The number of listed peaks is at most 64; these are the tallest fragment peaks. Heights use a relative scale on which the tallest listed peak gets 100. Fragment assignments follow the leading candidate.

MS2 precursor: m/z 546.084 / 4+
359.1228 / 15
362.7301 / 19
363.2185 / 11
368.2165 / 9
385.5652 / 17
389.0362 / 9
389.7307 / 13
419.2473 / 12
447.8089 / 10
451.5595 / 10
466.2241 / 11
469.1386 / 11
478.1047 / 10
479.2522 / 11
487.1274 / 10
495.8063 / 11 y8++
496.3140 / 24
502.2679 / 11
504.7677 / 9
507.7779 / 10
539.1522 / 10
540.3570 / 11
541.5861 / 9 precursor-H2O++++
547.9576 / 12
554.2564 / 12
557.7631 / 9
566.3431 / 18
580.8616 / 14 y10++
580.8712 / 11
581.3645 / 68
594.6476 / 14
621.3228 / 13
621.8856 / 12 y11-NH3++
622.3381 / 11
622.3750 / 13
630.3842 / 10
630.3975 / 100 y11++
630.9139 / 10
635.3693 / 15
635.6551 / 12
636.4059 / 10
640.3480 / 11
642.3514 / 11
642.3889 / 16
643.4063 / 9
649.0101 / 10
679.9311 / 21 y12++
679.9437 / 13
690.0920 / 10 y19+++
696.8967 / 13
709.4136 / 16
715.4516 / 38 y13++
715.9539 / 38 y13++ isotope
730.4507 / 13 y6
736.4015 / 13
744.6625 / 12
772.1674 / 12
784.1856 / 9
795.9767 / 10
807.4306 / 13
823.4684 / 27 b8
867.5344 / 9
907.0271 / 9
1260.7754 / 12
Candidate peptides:
  LKQPDGIAVVGIFLKIGREK, 90%
Mods: none
Monoisotopic mass: 2180.3045 Da
Explained intensity: 30%
Bonds covered: 7 of 19
Order not shown by the fragments: K2-I7, G11-I12, F13-L14, K15-K20

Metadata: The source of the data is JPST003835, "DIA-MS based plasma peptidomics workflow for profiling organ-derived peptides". The sample analysed here came from Mus musculus. There was no protease digestion in this experiment. Instrument for these spectra: timsTOF HT.